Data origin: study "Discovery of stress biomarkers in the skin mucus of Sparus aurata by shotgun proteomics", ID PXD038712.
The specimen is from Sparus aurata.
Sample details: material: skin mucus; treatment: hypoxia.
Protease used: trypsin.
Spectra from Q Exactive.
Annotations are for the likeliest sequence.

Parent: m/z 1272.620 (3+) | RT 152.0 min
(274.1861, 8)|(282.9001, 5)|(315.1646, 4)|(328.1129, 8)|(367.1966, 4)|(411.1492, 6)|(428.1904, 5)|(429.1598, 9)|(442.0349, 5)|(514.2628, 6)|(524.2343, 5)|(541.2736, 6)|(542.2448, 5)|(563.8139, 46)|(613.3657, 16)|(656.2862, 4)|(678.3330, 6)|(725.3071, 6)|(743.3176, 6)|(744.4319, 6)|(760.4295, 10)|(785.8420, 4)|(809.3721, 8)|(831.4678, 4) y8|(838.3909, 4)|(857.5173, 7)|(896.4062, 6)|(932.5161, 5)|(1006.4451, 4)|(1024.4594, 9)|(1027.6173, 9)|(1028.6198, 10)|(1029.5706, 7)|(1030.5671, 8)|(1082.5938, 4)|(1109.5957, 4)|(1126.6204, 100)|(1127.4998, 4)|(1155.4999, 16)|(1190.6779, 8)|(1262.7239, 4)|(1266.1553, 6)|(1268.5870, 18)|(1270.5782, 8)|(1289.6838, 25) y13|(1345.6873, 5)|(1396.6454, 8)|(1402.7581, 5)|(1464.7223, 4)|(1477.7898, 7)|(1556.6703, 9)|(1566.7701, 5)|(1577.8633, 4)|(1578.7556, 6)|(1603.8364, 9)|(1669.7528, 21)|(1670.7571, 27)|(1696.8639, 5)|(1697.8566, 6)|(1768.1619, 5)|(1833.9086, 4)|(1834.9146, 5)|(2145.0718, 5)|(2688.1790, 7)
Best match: LENN[+0.9840]DIAGGVVDAQGTEWSVDAQRSGASRPISGQTTK
Reliability: 15%
Other candidates: LENNDIAGGVVDAQGTEWSVDAQRSGASRPISGQTTK at M+1 10%; LEN[+0.9840]NDIAGGVVDAQGTEWSVDAQRSGASRPISGQTTK 10%; LENNDIAGGVVDAQGTEWSVDAQR[+0.9840]SGASRPISGQTTK 5%
Measured neutral mass: 3814.838 Da